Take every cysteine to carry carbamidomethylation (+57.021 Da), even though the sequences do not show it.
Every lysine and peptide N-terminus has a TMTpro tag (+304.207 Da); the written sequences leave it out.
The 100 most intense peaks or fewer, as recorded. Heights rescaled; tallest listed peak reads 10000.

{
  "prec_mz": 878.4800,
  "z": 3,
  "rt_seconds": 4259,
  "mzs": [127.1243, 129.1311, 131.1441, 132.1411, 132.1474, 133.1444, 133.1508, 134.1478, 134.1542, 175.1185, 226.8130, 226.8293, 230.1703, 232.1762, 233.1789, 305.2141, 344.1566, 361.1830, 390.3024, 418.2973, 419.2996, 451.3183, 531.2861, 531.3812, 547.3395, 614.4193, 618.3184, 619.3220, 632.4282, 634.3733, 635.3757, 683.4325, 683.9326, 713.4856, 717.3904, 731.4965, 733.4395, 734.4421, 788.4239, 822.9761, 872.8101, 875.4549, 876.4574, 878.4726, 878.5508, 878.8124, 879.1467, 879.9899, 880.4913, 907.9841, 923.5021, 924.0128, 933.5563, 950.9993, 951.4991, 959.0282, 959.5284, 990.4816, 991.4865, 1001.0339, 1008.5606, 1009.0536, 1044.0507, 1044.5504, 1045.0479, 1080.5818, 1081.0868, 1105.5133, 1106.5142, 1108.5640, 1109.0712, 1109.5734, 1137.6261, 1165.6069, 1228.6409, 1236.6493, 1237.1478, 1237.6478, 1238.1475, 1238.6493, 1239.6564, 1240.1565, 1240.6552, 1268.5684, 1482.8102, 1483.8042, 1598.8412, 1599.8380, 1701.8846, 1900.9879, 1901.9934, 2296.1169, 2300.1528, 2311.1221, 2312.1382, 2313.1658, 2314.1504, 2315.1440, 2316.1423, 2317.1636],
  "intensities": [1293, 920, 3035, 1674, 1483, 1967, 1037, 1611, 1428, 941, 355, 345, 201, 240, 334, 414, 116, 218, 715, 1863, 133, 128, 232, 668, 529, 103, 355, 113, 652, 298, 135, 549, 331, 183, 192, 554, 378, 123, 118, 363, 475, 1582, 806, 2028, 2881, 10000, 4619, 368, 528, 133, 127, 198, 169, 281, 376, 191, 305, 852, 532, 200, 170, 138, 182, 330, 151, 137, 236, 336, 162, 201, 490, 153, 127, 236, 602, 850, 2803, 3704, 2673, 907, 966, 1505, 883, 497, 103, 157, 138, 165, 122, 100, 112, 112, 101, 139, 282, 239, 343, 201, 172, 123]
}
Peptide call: IESVSLKYDDSAVSGIADR
How sure: high
Close rivals: n/a
Mods: only the fixed ones; Formula: C102[13C]14H191N25[15N]4O39; Calculated monoisotopic mass: 2632.4205 Da; Mass error: -0.9 ppm; Explained intensity: 45%; Protein: EF-hand domain-containing protein (Bd2723, Q6MJP7); Protein positions: 334-352; Organism: Bdellovibrio bacteriovorus
Assignments: 127.1243 -> reporter | 129.1311 -> reporter | 131.1441 -> reporter | 132.1411 -> reporter | 132.1474 -> reporter | 133.1444 -> reporter | 133.1508 -> reporter | 134.1478 -> reporter | 134.1542 -> reporter | 175.1185 -> y1 | 305.2141 -> cleaved tag | 344.1566 -> y3-NH3 | 361.1830 -> y3 | 390.3024 -> a1 | 418.2973 -> b1 | 419.2996 -> b1 iso1 | 531.2861 -> y5 | 547.3395 -> b2 | 618.3184 -> y6 | 619.3220 -> y6 iso1 | 634.3733 -> b3 | 635.3757 -> b3 iso1 | 683.4325 -> b7^2 | 683.9326 -> b7^2 iso1 | 717.3904 -> y7 | 733.4395 -> b4 | 734.4421 -> b4 iso1 | 788.4239 -> y8 | 872.8101 -> precursor-NH3^3 | 875.4549 -> y9 | 876.4574 -> y9 iso1 | 878.4726 -> precursor^3 | 923.5021 -> b11^2 | 933.5563 -> b6 | 950.9993 -> y15^2 | 951.4991 -> y15^2 iso1 | 959.0282 -> b12^2 | 959.5284 -> b12^2 iso1 | 990.4816 -> y10 | 991.4865 -> y10 iso1 | 1008.5606 -> b13^2 | 1009.0536 -> b13^2 iso1 | 1044.0507 -> y17^2 | 1044.5504 -> y17^2 iso1 | 1045.0479 -> y17^2 iso2 | 1080.5818 -> b15^2 | 1081.0868 -> b15^2 iso1 | 1105.5133 -> y11 | 1106.5142 -> y11 iso1 | 1108.5640 -> y18^2 | 1109.0712 -> y18^2 iso1 | 1109.5734 -> y18^2 iso2 | 1268.5684 -> y12 | 1900.9879 -> y15 | 1901.9934 -> y15 iso1

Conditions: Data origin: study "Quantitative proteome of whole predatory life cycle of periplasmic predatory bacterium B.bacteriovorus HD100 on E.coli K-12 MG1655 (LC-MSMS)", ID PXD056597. The sample material stems from Bdellovibrio bacteriovorus HD100. Sample conditions: strain: HD100 and K-12 MG1655; material: cell pellet; genotype: wild type; medium: Ca/HEPES buffer. The proteins underwent trypsin digestion. The mass spectrometer used for acquisition was Orbitrap Fusion Lumos.